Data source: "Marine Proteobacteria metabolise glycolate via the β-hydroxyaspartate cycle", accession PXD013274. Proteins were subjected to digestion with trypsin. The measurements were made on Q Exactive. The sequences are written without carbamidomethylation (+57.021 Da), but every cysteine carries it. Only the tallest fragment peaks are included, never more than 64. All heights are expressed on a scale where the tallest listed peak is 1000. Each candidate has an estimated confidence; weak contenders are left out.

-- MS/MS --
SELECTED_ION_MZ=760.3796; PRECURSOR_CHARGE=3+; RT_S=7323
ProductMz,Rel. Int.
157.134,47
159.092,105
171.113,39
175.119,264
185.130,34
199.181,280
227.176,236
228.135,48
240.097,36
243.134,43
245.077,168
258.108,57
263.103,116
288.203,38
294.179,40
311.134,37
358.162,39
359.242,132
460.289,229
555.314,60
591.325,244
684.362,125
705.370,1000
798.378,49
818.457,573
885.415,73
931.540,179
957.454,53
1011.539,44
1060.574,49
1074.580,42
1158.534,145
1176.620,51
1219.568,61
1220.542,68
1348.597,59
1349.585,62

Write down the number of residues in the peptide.
The peptide is 20 residues long.

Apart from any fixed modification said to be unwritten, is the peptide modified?
No, none to report.

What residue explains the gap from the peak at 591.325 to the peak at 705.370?
The interval measures 114.045 and matches asparagine (N), residue mass 114.043.

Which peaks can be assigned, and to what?
175.12 is y1 | 288.20 is y2 | 359.24 is y3 | 460.29 is y4 | 591.33 is y5 | 705.37 is y6 | 818.46 is y7 | 931.54 is y8 | 1060.57 is y9 | 227.18 is b2 | 555.31 is b5 | 684.36 is b6 | 957.45 is b9 | 1348.60 is b12 | 199.18 is a2 | 157.13 is internal-AL-CO | 185.13 is internal-AL | 228.14 is internal-IN | 240.10 is internal-EQ-H2O | 243.13 is internal-LE | 245.08 is internal-DE | 258.11 is internal-EQ | 263.10 is internal-FD | 358.16 is internal-DEL

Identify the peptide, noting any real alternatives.
#1 LLEQAEGSEFDELINMTALR: 99%

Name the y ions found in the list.
y1, y2, y3, y4, y5, y6, y7, y8 and y9.

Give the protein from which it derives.
Ribonuclease R (rnr, A1B5Z3), residues 514 to 533.